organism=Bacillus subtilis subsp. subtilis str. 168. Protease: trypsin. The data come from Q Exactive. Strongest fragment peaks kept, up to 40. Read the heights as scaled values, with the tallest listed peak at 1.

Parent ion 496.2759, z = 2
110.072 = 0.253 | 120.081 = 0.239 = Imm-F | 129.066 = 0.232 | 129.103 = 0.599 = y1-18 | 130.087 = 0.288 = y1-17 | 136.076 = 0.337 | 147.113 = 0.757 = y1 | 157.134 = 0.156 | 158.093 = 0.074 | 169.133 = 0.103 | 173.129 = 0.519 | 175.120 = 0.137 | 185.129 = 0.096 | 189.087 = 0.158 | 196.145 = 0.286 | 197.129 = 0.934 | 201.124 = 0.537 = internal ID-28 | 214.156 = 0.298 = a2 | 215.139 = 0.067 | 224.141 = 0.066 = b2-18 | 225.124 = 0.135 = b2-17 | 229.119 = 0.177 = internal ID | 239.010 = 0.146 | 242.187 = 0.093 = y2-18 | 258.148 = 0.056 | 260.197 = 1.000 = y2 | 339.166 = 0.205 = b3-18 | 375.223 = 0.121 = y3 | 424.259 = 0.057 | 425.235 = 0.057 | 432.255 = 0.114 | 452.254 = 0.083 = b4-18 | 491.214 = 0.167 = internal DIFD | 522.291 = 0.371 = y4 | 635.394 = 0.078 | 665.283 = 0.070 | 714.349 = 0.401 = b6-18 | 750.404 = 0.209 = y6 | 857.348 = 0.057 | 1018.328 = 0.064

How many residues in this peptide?
It has 8 residues.

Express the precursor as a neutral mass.
990.537 Da, from (m/z − 1.00728) × 2.

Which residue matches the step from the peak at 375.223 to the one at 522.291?
The gap amounts to 147.068; the matching residue is phenylalanine (F) at residue mass 147.068.

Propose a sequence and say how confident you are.
QIDIFDIK
Confidence: very high